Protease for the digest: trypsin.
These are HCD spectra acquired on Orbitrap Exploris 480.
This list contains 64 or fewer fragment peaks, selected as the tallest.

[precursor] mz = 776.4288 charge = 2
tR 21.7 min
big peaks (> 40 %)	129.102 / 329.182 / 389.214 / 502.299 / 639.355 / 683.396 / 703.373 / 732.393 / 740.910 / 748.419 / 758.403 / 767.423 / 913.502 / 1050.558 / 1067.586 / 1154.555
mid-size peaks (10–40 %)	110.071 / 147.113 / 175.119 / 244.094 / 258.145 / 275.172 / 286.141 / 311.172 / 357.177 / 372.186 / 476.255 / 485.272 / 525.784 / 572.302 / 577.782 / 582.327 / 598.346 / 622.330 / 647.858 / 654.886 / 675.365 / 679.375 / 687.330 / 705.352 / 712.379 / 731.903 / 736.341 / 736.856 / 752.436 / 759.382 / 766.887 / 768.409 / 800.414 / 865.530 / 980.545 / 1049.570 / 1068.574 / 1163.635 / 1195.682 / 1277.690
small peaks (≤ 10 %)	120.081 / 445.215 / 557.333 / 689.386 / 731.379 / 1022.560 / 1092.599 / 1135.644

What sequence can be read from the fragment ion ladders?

The 2+ precursor at m/z 776.4288 corresponds to a neutral mass of 1550.843 Da.

Stepping through the y ions from the C-terminus, beginning from water plus a proton (19.018):
y1 147.113: +128.095 = K
y2 275.172: +128.059 = Q
y3 389.214: +114.042 = N
y4 502.299: +113.085 = L/I
y5 639.355: +137.056 = H
y6 752.436: +113.081 = L/I
y7 865.530: +113.094 = L/I
y8 980.545: +115.015 = D
y9 1067.586: +87.041 = S
y10 1195.682: +128.096 = K
Spacing between the final y ion and MH+: 356.17 = unidentified residues

b series | from N-terminus | start H+ (1.007):
b? 244.094: +243.087 = a gap, perhaps D + Q, or E + N, or G + W
b? 357.177: +113.083 = L/I
b? 485.272: +128.095 = K
b? 572.302: +87.030 = S
b? 687.330: +115.028 = D
b? 800.414: +113.084 = L/I
b? 913.502: +113.088 = L/I
b? 1050.558: +137.056 = H
b? 1163.635: +113.077 = L/I
b? 1277.690: +114.055 = N
Step from the final b ion to the whole peptide (MH+ - H2O): 256.15 = a gap, perhaps K + Q

Combined: <gap 243.087>LKSDLLHLNQK. These steps give only the mass of each gap. L is written for L/I.

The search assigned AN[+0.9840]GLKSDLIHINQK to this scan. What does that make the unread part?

243.087 = AN[+0.9840]G (calculated 243.086)
Total: 1550.842 Da calculated, 1550.843 Da from the precursor.

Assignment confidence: very high, 99%
Fragment ions: 110.071 is imm. H, 129.102 is y1-H2O, 147.113 is y1, 244.094 is b3, 258.145 is y2-NH3, 275.172 is y2, 286.141 is int(N[+0.9840]GL), 329.182 is a4, 357.177 is b4, 372.186 is y3-NH3, 389.214 is y3, 485.272 is b5, 502.299 is y4, 525.784 is b10^2+, 572.302 is b6, 582.327 is b11^2+, 598.346 is y10^2+, 622.330 is y5-NH3, 639.355 is y5, 654.886 is y11^2+, 683.396 is y12^2+, 687.330 is b7, 703.373 is b13^2+, 731.903 is y13-H2O^2+, 732.393 is y13-NH3^2+, 740.910 is y13^2+, 752.436 is y6, 767.423 is parent-H2O^2+, 800.414 is b8, 865.530 is y7, 913.502 is b9, 980.545 is y8, 1022.560 is a10, 1049.570 is y9-H2O, 1050.558 is b10, 1067.586 is y9, 1135.644 is a11, 1163.635 is b11, 1195.682 is y10, 1277.690 is b12